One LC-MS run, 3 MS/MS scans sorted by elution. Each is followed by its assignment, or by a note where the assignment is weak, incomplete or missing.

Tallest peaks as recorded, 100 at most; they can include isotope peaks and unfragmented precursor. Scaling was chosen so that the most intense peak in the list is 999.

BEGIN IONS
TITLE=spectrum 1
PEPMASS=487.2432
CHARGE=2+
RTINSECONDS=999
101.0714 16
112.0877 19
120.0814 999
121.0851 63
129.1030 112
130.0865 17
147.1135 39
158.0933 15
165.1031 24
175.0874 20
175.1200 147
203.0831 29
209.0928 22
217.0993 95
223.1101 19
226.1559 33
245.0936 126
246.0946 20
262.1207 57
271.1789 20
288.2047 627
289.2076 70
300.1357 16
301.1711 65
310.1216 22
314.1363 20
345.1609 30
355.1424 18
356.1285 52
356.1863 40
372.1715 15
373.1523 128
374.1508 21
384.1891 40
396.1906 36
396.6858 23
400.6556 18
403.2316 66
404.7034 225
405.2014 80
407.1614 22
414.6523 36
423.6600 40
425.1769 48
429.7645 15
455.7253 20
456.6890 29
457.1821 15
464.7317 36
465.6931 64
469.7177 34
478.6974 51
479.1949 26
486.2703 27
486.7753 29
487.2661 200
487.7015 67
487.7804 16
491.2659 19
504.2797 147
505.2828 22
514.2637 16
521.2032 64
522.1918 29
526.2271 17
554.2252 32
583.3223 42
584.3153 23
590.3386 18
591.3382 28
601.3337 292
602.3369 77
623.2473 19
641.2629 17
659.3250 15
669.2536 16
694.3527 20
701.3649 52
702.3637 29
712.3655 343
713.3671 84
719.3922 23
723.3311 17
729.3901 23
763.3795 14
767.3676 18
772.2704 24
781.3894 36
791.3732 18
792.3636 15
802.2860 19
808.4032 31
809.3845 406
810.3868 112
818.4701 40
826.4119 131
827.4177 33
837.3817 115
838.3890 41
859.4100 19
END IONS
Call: FNQ[Ammonia-loss]PTDLR - 0.55; or FN[Ammonia-loss]QPTDLR - 0.15
The fragments leave the site open.
Measured neutral mass: 972.472 Da
Fragment matches (top candidate):
y1: 175.1200
y2: 288.2047
y3: 403.2316
y4: 504.2797
y5: 601.3337
y5++: 301.1711
y6: 712.3655
y7: 826.4119
b2: 262.1207
b3: 373.1523
y1-NH3: 158.0933
y2-NH3: 271.1789
y4-H2O: 486.2703
y5-H2O: 583.3223
y6-H2O: 694.3527
y7-H2O: 808.4032
y7-NH3: 809.3845
y7-H2O++: 404.7034
b2-NH3: 245.0936
b3-H2O: 355.1424
b3-NH3: 356.1285
b5-NH3: 554.2252
b6-NH3: 669.2536
a3: 345.1609
int(Q[Ammonia-loss]P): 209.0928
int(PTD): 314.1363
R-NH3 immonium: 112.0877
F immonium: 120.0814
F immonium isotope: 121.0851
b2-NH3 isotope: 246.0946
y2 isotope: 289.2076
y7-H2O++ isotope: 405.2014
y4 isotope: 505.2828
y5 isotope: 602.3369
y6 isotope: 713.3671
y7-NH3 isotope: 810.3868
y7 isotope: 827.4177

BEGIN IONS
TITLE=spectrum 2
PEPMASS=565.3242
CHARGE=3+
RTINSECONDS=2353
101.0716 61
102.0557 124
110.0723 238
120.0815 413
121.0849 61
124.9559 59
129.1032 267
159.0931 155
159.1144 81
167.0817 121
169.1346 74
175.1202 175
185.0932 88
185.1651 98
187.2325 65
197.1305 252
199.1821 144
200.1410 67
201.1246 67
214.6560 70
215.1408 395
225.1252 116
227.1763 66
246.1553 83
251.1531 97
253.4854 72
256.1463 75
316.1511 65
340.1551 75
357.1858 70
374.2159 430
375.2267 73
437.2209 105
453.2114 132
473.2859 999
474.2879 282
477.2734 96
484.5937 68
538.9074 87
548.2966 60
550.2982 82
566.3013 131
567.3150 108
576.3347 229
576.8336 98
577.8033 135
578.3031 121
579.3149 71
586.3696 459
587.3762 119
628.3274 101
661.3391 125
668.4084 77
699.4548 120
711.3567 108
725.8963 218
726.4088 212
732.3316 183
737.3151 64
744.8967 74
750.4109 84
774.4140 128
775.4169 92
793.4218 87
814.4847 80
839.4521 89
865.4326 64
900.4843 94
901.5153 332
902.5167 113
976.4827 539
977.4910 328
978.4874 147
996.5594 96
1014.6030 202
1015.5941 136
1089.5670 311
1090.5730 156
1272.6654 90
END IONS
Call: ELDAIHLSDLLVQAR via the M+1 peak - 0.90
Modifications: none
Measured neutral mass: 1692.951 Da (M+1 peak)
Residues whose order the peaks leave open: E1-I5
Fragment matches:
y1: 175.1202
y2: 246.1553
y3: 374.2159
y4: 473.2859
y5: 586.3696
y6: 699.4548
y7: 814.4847
y8: 901.5153
y9: 1014.6030
y10++: 576.3347
y3-NH3: 357.1858
b2-H2O: 225.1252
b3-H2O: 340.1551
b6-H2O: 661.3391
b7-H2O: 774.4140
b9-H2O: 976.4827
b10-H2O: 1089.5670
a1: 102.0557
a2: 215.1408
int(LL-CO): 199.1821
int(LS): 201.1246
int(LL): 227.1763
int(IH): 251.1531
int(LSD): 316.1511
int(HLSD): 453.2114
Q immonium: 101.0716
H immonium: 110.0723
y4 isotope: 474.2879
y10++ isotope: 576.8336
y5 isotope: 587.3762
b7-H2O isotope: 775.4169
y8 isotope: 902.5167
b9-H2O isotope: 977.4910
b9-H2O 2nd isotope: 978.4874
b10-H2O isotope: 1090.5730

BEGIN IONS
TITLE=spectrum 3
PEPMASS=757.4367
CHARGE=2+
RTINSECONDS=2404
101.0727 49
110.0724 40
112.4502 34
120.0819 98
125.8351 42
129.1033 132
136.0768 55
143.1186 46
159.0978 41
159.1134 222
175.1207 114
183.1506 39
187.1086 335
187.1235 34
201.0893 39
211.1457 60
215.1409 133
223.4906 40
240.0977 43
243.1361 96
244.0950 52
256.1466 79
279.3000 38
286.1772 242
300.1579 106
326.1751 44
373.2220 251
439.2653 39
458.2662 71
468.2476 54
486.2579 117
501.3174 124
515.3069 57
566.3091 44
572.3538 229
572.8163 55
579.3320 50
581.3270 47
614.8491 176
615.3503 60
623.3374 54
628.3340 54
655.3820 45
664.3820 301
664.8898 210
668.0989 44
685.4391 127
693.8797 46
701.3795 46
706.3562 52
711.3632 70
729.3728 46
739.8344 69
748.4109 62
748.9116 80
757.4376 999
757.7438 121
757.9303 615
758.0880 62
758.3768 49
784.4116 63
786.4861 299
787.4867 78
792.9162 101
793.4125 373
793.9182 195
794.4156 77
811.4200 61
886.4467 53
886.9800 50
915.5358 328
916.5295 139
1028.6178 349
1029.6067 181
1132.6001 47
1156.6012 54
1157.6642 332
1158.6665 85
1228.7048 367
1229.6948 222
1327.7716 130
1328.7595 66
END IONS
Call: SVVAELETLAKPTR - 0.99
Modifications: none
Measured neutral mass: 1512.859 Da
Residues whose order the peaks leave open: S1-V2, P12-T13
Fragment matches:
y1: 175.1207
y3: 373.2220
y4: 501.3174
y5: 572.3538
y6: 685.4391
y7: 786.4861
y8: 915.5358
y8++: 458.2662
y9: 1028.6178
y10: 1157.6642
y10++: 579.3320
y11: 1228.7048
y11++: 614.8491
y12: 1327.7716
y12++: 664.3820
b2: 187.1086
b3: 286.1772
b5: 486.2579
y12-H2O++: 655.3820
b5-H2O: 468.2476
b6-H2O: 581.3270
b8-H2O: 811.4200
a2: 159.1134
parent++: 757.4376
int(AE): 201.0893
int(TL): 215.1409
int(EL): 243.1361
int(VAE): 300.1579
y11++ isotope: 615.3503
y12++ isotope: 664.8898
y7 isotope: 787.4867
y10 isotope: 1158.6665

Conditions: Recorded for this sample: material: cells; genotype: wild type; treatment: electron donor: methanol; dose: 20 mM; medium: sulfate basal medium with cobalt and vitamin B12; time: mid-exponential phase. The sample was digested using trypsin. Note that the data were acquired on Orbitrap Exploris 480 with HCD fragmentation.